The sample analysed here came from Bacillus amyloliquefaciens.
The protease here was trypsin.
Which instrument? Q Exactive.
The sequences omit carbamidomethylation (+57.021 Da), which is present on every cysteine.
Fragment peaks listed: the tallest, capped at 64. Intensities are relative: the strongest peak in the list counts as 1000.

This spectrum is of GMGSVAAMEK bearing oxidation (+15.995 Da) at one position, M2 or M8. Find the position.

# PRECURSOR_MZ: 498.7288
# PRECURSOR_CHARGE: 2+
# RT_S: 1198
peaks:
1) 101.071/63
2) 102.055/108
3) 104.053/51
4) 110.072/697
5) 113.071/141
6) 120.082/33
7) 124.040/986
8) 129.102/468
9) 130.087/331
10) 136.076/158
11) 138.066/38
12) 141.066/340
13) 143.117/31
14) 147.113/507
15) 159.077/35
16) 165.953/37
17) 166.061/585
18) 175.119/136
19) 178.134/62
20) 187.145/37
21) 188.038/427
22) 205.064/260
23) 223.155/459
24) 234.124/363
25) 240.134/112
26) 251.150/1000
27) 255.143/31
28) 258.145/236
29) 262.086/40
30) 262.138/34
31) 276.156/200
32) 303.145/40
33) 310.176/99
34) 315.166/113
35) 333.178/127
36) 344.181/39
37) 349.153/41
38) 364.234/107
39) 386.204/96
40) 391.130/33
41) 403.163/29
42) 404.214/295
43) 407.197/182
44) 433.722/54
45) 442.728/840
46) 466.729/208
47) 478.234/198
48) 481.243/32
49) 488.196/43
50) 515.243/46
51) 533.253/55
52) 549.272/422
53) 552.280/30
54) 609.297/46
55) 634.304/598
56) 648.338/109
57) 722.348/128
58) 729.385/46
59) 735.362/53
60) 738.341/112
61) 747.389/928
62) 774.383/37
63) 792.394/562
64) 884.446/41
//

The site of modification is M2; the peptide is GM[Oxidation]GSVAAMEK. The assignment to M2 agrees with b2 at 205.064, y5 at 549.272 and y8 at 792.394, while the assignment to M8 does not.

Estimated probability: 0.99
Identified fragments:
  102.055 imm(E)
  104.053 imm(M)
  129.102 y1-H2O
  130.087 y1-NH3
  141.066 b2-CH4SO
  147.113 y1
  205.064 b2
  258.145 y2-H2O
  262.086 b3
  276.156 y2
  315.166 internal-GSVA
  403.163 internal-AAME
  407.197 y3
  466.729 prec-CH4SO++
  478.234 y4
  549.272 y5
  648.338 y6
  774.383 y8-H2O
  792.394 y8